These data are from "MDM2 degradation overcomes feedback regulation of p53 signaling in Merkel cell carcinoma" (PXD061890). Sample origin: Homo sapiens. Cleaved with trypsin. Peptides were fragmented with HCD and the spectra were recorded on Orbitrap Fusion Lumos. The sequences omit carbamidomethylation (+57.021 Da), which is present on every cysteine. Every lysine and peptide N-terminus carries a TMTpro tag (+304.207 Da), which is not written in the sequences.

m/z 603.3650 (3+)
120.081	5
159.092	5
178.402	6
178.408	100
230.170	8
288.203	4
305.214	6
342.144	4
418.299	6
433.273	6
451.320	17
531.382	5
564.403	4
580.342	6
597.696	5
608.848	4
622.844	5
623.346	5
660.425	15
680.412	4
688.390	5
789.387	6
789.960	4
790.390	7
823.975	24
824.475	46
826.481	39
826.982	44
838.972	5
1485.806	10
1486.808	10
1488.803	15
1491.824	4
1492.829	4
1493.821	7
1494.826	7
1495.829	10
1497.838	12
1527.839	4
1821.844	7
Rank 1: QFVLTLSELK with a sodium ion in place of a proton (+21.982 Da); the site is not settled 40%
Measured neutral mass: 1807.073 Da
Fragment matches:
  451.320 y1+
  564.403 y2+
  433.273 b1+
  580.342 b2+
  597.696 precursor-NH3+++
  120.081 imm F
  305.214 intact tag